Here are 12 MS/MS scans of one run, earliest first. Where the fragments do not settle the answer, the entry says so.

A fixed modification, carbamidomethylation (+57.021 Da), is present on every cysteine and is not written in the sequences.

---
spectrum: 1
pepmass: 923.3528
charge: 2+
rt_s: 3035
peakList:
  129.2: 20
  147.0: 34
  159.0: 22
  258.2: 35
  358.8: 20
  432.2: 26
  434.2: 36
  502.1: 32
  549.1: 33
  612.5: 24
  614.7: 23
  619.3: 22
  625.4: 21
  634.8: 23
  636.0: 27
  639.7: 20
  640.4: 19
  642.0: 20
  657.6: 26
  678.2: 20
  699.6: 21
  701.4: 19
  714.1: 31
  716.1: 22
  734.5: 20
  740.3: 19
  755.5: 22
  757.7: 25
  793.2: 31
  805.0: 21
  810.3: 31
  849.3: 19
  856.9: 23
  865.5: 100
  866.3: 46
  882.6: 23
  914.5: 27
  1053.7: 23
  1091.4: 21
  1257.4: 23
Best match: QFEDHQSS(ph)EEDASEK
Match probability: 50%
Other contenders: QFEDHQS(ph)SEEDASEK 50%
Organism: Saccharomyces cerevisiae
Matched peaks for the leading candidate: 129.2 = y1-H2O+ | 147.0 = y1+ | 258.2 = b2-H2O+ or y2-H2O+ | 434.2 = y4+ | 502.1 = b4-H2O+ | 549.1 = y5+ | 614.7 = y11-H3PO4++ | 640.4 = b5-NH3+ or b10-H2O++ | 678.2 = y6+ | 810.3 = y14-H3PO4++ | 914.5 = prec-H2O++ | 1091.4 = y10-H3PO4+

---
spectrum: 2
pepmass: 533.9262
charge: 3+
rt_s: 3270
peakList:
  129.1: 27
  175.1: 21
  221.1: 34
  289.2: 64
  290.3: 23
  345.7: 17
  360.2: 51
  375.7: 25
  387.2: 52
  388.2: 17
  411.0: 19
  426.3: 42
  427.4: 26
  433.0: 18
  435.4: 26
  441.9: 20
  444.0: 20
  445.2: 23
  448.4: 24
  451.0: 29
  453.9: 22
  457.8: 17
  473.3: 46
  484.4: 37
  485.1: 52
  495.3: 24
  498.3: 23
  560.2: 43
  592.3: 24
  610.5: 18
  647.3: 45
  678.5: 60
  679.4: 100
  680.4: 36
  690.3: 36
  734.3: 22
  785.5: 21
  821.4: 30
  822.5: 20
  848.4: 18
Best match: LRSS(ph)PSASSSSLANR
Match probability: 65%
Other contenders: LRS(ph)SPSASSSSLANR 15%; LRSSPS(ph)ASSSSLANR 15%
Organism: Saccharomyces cerevisiae
Matched peaks for the leading candidate: 175.1 = y1+ | 289.2 = y2+ | 360.2 = y3+ | 426.3 = b4-H3PO4+ | 473.3 = y4+ | 560.2 = y5+ | 647.3 = y6+ | 690.3 = b6-H2O+ | 734.3 = y7+ | 821.4 = y8+ | 822.5 = y8+ isotope | 848.4 = b8-H2O+

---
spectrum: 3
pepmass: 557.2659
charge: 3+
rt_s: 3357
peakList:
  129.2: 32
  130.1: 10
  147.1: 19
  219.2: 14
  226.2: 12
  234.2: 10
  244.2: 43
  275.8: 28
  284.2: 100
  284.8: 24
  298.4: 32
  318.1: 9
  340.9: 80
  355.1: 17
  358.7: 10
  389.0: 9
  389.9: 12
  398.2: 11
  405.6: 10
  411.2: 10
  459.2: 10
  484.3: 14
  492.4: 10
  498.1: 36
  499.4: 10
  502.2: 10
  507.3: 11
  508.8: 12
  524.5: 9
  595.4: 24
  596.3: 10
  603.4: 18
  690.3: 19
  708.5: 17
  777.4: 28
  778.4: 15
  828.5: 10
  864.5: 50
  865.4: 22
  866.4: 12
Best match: KQTAS(ph)PLSSSTEEPK
Match probability: 85%
Other contenders: KQT(ph)ASPLSSSTEEPK 10%
Mods: phosphorylation on S5
Organism: Saccharomyces cerevisiae
Matched peaks for the leading candidate: 129.2 = y1-H2O+ or b2++ | 147.1 = y1+ | 226.2 = y2-H2O+ | 244.2 = y2+ | 298.4 = b6-H3PO4++ | 355.1 = y3-H2O+ or b7-H3PO4++ | 398.2 = b8-H3PO4++ | 484.3 = y4-H2O+ | 502.2 = y4+ | 595.4 = b6-H3PO4+ | 603.4 = y5+ | 690.3 = y6+ | 708.5 = b7-H3PO4+ | 777.4 = y7+ | 778.4 = y7+ isotope | 864.5 = y8+ | 865.4 = y8+ isotope

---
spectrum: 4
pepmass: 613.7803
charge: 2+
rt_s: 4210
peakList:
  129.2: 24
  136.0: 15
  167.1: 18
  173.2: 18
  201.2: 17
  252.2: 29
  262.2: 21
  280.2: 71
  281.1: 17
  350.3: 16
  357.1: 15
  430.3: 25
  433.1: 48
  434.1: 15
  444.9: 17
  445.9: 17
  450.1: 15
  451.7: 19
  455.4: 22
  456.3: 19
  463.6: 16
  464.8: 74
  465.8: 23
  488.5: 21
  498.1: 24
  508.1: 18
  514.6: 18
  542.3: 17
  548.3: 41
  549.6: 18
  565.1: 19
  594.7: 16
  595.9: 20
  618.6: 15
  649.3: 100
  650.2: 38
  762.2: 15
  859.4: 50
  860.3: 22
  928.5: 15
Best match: LSS(ph)PLTDSGNR
Match probability: 90%
Other contenders: LS(ph)SPLTDSGNR 5%
Mods: phosphorylation on S3
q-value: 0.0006
Organism: Saccharomyces cerevisiae
Matched peaks for the leading candidate: 173.2 = a2+ | 201.2 = b2+ | 350.3 = b3-H2O+ | 430.3 = y8++ | 433.1 = y4+ | 434.1 = y4+ isotope | 464.8 = y9-H3PO4++ | 548.3 = y5+ | 565.1 = prec-H3PO4++ | 649.3 = y6+ | 650.2 = y6+ isotope | 762.2 = y7+ | 859.4 = y8+ | 860.3 = y8+ isotope | 928.5 = y9-H3PO4+

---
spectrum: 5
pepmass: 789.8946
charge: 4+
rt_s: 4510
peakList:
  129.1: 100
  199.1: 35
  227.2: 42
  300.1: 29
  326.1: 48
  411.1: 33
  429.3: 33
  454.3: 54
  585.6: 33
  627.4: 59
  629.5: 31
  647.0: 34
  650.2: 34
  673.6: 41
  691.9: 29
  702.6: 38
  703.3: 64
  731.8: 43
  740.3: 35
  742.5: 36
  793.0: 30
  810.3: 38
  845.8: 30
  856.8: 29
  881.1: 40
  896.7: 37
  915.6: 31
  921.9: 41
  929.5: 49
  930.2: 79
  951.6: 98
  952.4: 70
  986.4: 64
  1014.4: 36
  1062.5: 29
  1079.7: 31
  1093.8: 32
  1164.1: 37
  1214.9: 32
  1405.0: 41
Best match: MS(ph)DSEVNQEAKPEVKPEVKPETHINLK
Match probability: 55%
Other contenders: MSDS(ph)EVNQEAKPEVKPEVKPETHINLK 35%
Organism: Saccharomyces cerevisiae
Matched peaks for the leading candidate: 129.1 = y1-H2O+ | 650.2 = b11++ or b12-H3PO4++ | 810.3 = y21+++ | 881.1 = y15++ | 929.5 = y16++ | 951.6 = y8+ | 952.4 = y8+ isotope | 1062.5 = y9-NH3+ | 1079.7 = y9+ | 1093.8 = y19++ | 1214.9 = y21++ | 1405.0 = y12+

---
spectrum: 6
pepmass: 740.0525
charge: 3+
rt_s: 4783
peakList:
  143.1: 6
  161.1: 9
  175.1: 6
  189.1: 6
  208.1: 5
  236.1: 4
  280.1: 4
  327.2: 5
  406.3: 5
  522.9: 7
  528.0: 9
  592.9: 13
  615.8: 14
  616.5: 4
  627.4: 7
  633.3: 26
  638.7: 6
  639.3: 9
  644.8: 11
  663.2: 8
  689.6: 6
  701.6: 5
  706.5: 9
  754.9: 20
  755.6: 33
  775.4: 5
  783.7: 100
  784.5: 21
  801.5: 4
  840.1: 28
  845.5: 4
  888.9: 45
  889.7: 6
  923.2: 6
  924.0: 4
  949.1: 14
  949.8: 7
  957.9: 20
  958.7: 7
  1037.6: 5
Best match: TSSS(ph)PLGPSAAKPRPSLLSER
Match probability: 80%
Other contenders: TSS(ph)SPLGPSAAKPRPSLLSER 10%
Organism: Saccharomyces cerevisiae
Matched peaks for the leading candidate: 161.1 = a2+ | 175.1 = y1+ | 189.1 = b2+ | 522.9 = y15+++ | 528.0 = y9++ | 592.9 = y17+++ | 615.8 = y18-H3PO4+++ | 627.4 = y11++ | 639.3 = b19+++ | 644.8 = y19-H3PO4+++ | 663.2 = y12++ | 706.5 = y13++ or y20+++ | 754.9 = y14++ | 783.7 = y15++ | 840.1 = y16++ | 888.9 = y17++ | 923.2 = y18-H3PO4++ | 949.1 = b19-H2O++ | 957.9 = b19++ | 1037.6 = y9-NH3+

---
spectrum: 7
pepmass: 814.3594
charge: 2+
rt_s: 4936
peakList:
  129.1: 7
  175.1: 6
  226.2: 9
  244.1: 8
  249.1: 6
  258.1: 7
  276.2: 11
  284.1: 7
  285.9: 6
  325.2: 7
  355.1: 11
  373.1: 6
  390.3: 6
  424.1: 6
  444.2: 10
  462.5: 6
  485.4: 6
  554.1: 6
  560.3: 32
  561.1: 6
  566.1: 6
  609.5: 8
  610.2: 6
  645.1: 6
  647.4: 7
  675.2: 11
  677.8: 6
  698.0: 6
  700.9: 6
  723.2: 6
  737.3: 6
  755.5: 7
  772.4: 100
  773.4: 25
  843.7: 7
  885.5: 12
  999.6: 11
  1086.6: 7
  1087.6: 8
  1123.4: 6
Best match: SSES(ph)ASNIPDAVNTR
Match probability: 40%
Other contenders: SS(ph)ESASNIPDAVNTR 25%; S(ph)SESASNIPDAVNTR 25%
Organism: Saccharomyces cerevisiae
Matched peaks for the leading candidate: 258.1 = y2-H2O+ | 276.2 = y2+ or a3+ | 373.1 = b4-H3PO4+ | 390.3 = y3+ | 444.2 = b5-H3PO4+ | 560.3 = y5+ | 645.1 = b7-H3PO4+ | 675.2 = y6+ | 755.5 = y7-NH3+ | 772.4 = y7+ | 773.4 = y7+ isotope | 885.5 = y8+ | 999.6 = y9+ | 1086.6 = y10+

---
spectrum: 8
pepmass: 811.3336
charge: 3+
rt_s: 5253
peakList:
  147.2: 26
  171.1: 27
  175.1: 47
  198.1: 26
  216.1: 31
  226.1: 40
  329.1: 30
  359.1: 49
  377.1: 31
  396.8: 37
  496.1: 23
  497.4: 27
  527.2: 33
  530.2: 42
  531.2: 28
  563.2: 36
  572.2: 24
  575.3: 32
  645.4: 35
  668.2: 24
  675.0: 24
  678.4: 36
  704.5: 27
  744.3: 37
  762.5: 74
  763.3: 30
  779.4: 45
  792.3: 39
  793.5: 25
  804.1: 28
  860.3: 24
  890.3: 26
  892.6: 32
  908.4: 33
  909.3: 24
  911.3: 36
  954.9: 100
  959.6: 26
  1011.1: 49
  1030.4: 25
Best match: NEDVNIDSNQS(ph)DIETDGETEK
Match probability: 65%
Other contenders: NEDVNIDS(ph)NQSDIETDGETEK 25%
Organism: Saccharomyces cerevisiae
Matched peaks for the leading candidate: 147.2 = y1+ | 216.1 = a2+ | 359.1 = b3+ | 377.1 = y3+ | 563.2 = y5+ | 572.2 = b5+ | 668.2 = b6-NH3+ | 678.4 = y6+ | 779.4 = y7+ | 890.3 = y8-H2O+ | 908.4 = y8+ | 909.3 = y8+ isotope | 954.9 = b17-H2O++ | 1030.4 = b19-H3PO4++

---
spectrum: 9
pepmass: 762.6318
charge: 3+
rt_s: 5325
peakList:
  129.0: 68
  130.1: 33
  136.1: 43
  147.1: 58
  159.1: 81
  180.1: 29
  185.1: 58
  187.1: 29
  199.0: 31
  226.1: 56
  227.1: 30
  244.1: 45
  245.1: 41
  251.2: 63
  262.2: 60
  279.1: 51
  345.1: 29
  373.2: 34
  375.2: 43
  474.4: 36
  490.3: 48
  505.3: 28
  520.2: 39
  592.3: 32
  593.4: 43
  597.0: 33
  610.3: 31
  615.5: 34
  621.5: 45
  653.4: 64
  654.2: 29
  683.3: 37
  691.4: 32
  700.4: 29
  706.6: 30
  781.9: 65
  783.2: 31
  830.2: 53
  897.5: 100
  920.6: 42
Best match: DKEFTGS(ph)QDDGEDEYDLDK
Match probability: 75%
Other contenders: DKEFT(ph)GSQDDGEDEYDLDK 20%
Organism: Saccharomyces cerevisiae
Matched peaks for the leading candidate: 129.0 = y1-H2O+ | 136.1 = Imm-Y | 147.1 = y1+ | 187.1 = b3++ | 244.1 = b2+ | 262.2 = y2+ | 345.1 = a3+ | 373.2 = b3+ | 375.2 = y3+ | 490.3 = y4+ | 520.2 = b4+ | 621.5 = b5+ | 653.4 = y5+ | 654.2 = y5+ isotope | 897.5 = y7+

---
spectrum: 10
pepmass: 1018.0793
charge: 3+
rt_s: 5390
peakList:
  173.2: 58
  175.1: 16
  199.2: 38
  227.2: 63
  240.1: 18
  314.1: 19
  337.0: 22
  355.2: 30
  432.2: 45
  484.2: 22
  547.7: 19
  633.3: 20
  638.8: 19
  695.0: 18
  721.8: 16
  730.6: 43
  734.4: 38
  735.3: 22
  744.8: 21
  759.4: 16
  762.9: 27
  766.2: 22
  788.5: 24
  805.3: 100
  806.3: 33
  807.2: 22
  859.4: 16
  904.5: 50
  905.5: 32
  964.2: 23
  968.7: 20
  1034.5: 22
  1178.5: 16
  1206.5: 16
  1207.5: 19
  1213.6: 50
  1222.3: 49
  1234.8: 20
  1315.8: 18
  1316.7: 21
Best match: TVPEQENDES(ph)DTS(ph)PESNEVATNTAATR
Match probability: 25%
Other contenders: T(ph)VPEQENDESDTS(ph)PESNEVATNTAATR 20%; TVPEQENDESDT(ph)S(ph)PESNEVATNTAATR 10%; T(ph)VPEQENDES(ph)DTSPESNEVATNTAATR 10%
Matched peaks for the leading candidate: 173.2 = a2+ | 175.1 = y1+ | 633.3 = y6+ | 730.6 = y14++ | 734.4 = y7+ | 735.3 = y7+ isotope | 805.3 = y8+ | 806.3 = y8+ isotope | 904.5 = y9+ | 905.5 = y9+ isotope | 1234.8 = y12+

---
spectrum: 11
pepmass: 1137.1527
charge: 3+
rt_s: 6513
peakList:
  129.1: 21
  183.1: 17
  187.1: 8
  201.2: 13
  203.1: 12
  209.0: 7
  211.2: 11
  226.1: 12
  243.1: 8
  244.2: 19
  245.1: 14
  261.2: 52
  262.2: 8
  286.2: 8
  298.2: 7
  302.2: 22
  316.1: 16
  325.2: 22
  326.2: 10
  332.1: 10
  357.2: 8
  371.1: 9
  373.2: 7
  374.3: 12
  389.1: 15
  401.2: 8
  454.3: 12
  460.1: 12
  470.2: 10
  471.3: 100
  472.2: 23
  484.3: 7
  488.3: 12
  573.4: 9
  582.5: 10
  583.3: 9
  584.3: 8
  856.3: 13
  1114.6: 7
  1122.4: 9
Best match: ISDEGVAEDEFDKDGDVDNFEESS(ph)TQPINK
Match probability: 25%
Other contenders: ISDEGVAEDEFDKDGDVDNFEES(ph)STQPINK 20%; ISDEGVAEDEFDKDGDVDNFEESST(ph)QPINK 10%
Matched peaks for the leading candidate: 129.1 = y1-H2O+ | 183.1 = b2-H2O+ | 201.2 = b2+ | 243.1 = y2-H2O+ | 244.2 = y2-NH3+ | 261.2 = y2+ | 298.2 = b3-H2O+ | 316.1 = b3+ | 357.2 = y3-NH3+ | 374.3 = y3+ | 401.2 = b8++ | 454.3 = y4-NH3+ | 471.3 = y4+ | 472.2 = y4+ isotope | 484.3 = b5-H2O+ | 1114.6 = y10-H3PO4+

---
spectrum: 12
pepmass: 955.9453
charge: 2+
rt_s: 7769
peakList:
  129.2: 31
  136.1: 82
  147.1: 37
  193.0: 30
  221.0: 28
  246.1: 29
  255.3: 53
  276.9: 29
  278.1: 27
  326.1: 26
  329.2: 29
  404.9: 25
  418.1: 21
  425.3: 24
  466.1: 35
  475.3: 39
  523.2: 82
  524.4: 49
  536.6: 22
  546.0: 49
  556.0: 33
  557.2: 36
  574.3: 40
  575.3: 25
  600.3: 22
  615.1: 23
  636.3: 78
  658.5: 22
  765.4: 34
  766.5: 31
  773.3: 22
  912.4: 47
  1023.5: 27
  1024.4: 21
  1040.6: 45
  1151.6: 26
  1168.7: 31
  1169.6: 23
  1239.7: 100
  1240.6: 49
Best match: GYGS(ph)QVAQQFEIGGYVK
Match probability: 99%
Mods: phosphorylation on S4
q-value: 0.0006
Organism: Saccharomyces cerevisiae
Matched peaks: 136.1 = Imm-Y | 147.1 = y1+ | 193.0 = a2+ | 221.0 = b2+ | 246.1 = y2+ | 466.1 = y4+ | 523.2 = y5+ | 574.3 = b6-H3PO4+ | 636.3 = y6+ | 765.4 = y7+ | 773.3 = b8-H3PO4+ | 912.4 = y8+ | 1023.5 = y9-NH3+ | 1024.4 = y9-NH3+ isotope | 1040.6 = y9+ | 1151.6 = y10-NH3+ | 1168.7 = y10+ | 1169.6 = y10+ isotope | 1239.7 = y11+ | 1240.6 = y11+ isotope

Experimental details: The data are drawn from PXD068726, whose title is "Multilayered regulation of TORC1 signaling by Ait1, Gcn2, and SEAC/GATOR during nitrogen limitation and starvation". Organism: Saccharomyces cerevisiae. The study examines how the TORC1 regulators Ait1, Gcn2 and SEAC/GATOR tune TORC1 signalling in budding yeast as cells shift from glutamine to proline medium and then to complete nitrogen starvation. Phosphoproteomics, with total protein measured from the enrichment flow-through, is compared across mutant strains and nitrogen conditions. For digestion, trypsin was used. Mass spectrometer: Orbitrap Fusion Lumos. Fragments were measured at unit resolution, so match them within 0.5 m/z.